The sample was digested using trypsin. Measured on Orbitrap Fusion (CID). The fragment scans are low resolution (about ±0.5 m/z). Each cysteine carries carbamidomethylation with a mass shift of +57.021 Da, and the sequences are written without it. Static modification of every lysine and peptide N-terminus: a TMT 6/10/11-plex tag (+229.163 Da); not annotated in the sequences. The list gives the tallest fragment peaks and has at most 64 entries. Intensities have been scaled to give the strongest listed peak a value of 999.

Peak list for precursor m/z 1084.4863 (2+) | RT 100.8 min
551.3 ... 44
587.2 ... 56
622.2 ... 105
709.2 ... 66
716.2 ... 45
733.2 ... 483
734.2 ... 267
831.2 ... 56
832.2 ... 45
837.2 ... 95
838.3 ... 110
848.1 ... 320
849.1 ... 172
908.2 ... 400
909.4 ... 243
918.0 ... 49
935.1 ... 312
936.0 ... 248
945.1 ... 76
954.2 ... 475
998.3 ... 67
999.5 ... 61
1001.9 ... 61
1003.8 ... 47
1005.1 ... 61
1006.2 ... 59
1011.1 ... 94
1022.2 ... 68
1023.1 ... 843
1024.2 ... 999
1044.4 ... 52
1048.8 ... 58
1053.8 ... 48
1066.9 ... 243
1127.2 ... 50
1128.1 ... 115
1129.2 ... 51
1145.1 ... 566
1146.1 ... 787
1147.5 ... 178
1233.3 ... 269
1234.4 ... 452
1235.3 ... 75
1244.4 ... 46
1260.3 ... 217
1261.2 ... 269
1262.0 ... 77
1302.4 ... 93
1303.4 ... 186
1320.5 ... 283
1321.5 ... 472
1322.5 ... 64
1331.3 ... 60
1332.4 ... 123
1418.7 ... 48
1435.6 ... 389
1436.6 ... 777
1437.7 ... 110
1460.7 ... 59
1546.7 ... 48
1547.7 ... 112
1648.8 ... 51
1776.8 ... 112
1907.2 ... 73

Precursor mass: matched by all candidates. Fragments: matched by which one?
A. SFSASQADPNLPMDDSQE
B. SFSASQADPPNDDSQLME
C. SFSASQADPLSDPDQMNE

Final answer: C, SFSASQADPLSDPDQMNE. Ion types: b and y; matched: 12 for A, 13 for B and 18 for C.

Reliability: confident
What each peak is: b3 at 551.3, b4 at 622.2, b5 at 709.2, y6-NH3 at 716.2, y6 at 733.2, y6 isotope at 734.2, y7-NH3 at 831.2, b6 at 837.2, y7 at 848.1, y7 isotope at 849.1, b7 at 908.2, b7 isotope at 909.4, y8-NH3 at 918.0, y8 at 935.1, b8-H2O at 1005.1, b8 at 1023.1, y10-H2O at 1127.2, y10-NH3 at 1128.1, y10-NH3 isotope at 1129.2, y10 at 1145.1, b10 at 1233.3, y11 at 1260.3, b11-H2O at 1302.4, b11-NH3 at 1303.4, b11 at 1320.5, y12 at 1331.3, b12 at 1435.6